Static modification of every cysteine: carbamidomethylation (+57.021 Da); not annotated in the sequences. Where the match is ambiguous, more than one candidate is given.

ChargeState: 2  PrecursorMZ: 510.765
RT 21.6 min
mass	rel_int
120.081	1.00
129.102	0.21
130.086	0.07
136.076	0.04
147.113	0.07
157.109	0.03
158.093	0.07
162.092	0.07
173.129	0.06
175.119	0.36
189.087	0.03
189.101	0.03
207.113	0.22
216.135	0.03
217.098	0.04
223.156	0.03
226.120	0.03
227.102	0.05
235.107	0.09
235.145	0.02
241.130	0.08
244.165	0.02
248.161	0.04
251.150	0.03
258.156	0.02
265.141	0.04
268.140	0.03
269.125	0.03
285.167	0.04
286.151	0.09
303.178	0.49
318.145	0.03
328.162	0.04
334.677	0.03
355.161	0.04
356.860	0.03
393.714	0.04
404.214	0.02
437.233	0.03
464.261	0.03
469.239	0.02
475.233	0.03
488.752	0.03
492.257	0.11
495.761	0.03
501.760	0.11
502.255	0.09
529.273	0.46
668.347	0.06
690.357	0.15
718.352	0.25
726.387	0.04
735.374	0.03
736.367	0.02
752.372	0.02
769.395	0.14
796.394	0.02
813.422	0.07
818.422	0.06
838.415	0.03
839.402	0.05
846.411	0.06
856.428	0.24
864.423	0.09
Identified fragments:
| m/z | ion |
|---|---|
| 175.119 | y1 +R |
| 303.178 | y2 +Q |
| 529.273 | y4 +PE |
| 265.141 | y4++ |
| 393.714 | y6++ +TR |
| 437.233 | y7++ +S |
| 235.107 | b2 +FS |
| 492.257 | b4 +TR |
| 718.352 | b6 +PE |
| 846.411 | b7 +Q |
| 157.109 | y1-H2O |
| 158.093 | y1-NH3 |
| 285.167 | y2-H2O |
| 286.151 | y2-NH3 |
| 668.347 | y5-NH3 |
| 334.677 | y5-NH3++ |
| 769.395 | y6-NH3 |
| 856.428 | y7-NH3 |
| 217.098 | b2-H2O |
| 318.145 | b3-H2O |
| 475.233 | b4-NH3 |
| 207.113 | a2 |
| 464.261 | a4 |
| 690.357 | a6 |
| 818.422 | a7 |
| 501.760 | precursor-H2O++ |
| 502.255 | precursor-NH3++ |
| 189.087 | int ST |
| 227.102 | int PE |
| 258.156 | int TR |
| 355.161 | int PEQ |
| 120.081 | imm(F) |
Proposed sequence: FSTRPEQR (prob. 0.99)
Bond coverage: 5 of 7
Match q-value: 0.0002
Source protein: Threonine--tRNA ligase (thrS, Q73NR2)
Protein positions: 364-371
Precursor neutral mass: 1019.515 Da

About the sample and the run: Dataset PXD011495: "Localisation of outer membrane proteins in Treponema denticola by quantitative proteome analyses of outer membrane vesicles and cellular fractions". Sampled organism(s): Treponema denticola ATCC 35405. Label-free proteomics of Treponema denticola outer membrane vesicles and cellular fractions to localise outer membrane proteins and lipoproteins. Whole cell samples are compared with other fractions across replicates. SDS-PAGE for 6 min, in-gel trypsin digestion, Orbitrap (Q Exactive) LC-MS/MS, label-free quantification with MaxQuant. Cleavage enzyme: trypsin. Mass spectrometer: Q Exactive.